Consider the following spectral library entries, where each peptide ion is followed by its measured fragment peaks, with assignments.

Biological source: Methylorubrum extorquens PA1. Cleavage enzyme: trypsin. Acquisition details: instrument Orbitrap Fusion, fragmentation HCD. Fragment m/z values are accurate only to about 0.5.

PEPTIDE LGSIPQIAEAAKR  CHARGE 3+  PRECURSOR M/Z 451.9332
129.15 174
171.14 276 b2
175.25 166 y1
185.22 215
199.14 397
213.11 233
215.10 272
226.13 382
232.19 931
240.12 154 b3-H2O
260.08 270
329.86 367
342.17 297
345.04 169
391.32 184
413.23 145
428.21 141 y4-NH3
441.30 171
442.26 162
443.41 140
458.44 387
482.31 534
483.16 222
484.16 198
490.35 143
492.39 668 y9²⁺
567.28 211
573.43 344
595.41 596
596.37 230
644.35 999
645.38 408
658.25 392
659.37 439
675.44 364
676.46 191
758.59 229 y7
781.44 306
782.49 188
983.85 137
Conf.: high, 99%

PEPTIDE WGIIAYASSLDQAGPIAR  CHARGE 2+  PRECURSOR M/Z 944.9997
159.14 218
244.04 540 b2
246.05 472 y2
316.87 182
327.93 113
338.95 139
355.17 236
357.15 555 b3
383.20 313
400.19 134
428.28 375
442.28 154 a4
456.26 143 y4
476.21 115
496.40 152 y5-NH3
513.12 999 y5
541.16 213 b5
546.25 128
547.02 166
573.45 240
584.32 132 y6
589.15 177
591.35 160
619.17 131
634.52 130
703.69 137
712.68 278 y7
827.60 250 y8
936.38 133 prec-H2O²⁺
940.70 191 y9
1027.64 268 y10
1028.62 141 y10 M+1
1114.68 512 y11
1115.73 138 y11 M+1
1168.00 133
1185.72 559 y12
1307.76 152
1343.81 178
1348.79 375 y13
1419.88 168 y14
Conf.: high, 99%

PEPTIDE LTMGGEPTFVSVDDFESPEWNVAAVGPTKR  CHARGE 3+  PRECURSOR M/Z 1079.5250
120.22 89 imm. F
187.17 126 a2
197.15 119 b2-H2O
215.15 140 b2
243.16 66
246.01 72
274.10 68
328.16 112 b3-H2O
357.14 65
375.16 107 a4
440.27 66
458.20 116
558.38 242 y5
561.31 99 a6
571.31 165 b6-H2O
589.24 147 b6
657.43 111 y6
664.38 67 y12²⁺
712.99 145 y13²⁺
728.45 134 y7
756.36 102 y14²⁺
799.66 130
928.84 130
929.90 67
1009.44 87 y18²⁺
1012.67 66 y10
1059.21 79 y19²⁺
1065.85 84
1073.91 157 prec-H2O³⁺
1102.76 446 y20²⁺
1103.85 67
1152.32 275 y21²⁺
1198.75 81 y11
1225.83 181 y22²⁺
1315.86 72 y24-H2O²⁺
1324.91 999 y24²⁺
1325.88 103
1424.86 107 y13
1446.49 169 y27²⁺
1511.95 150 y28²⁺ or y14
Conf.: high, 99%

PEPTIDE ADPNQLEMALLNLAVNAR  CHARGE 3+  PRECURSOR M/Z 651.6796
120.28 431
133.18 363
175.09 239 y1
230.06 294 y4²⁺
243.07 313
272.09 279
341.17 302
346.14 303
381.50 272
405.19 265
429.21 239
447.41 265
449.21 341
459.24 774 y4
461.43 272
498.13 235
518.22 360
528.07 242 y10²⁺
530.37 999 y5
531.29 360 y5 M+1
550.47 350
578.42 362
598.94 262 b11²⁺
620.64 236
633.31 291
639.51 780 b6
643.31 919 y6
645.13 236
663.69 255
712.70 354 b13²⁺
740.34 306
745.13 429
757.53 788 y7
785.42 239
844.52 342
863.65 239
897.64 248
970.45 293 b9
971.33 317
1083.75 260 b10
Conf.: high, 99%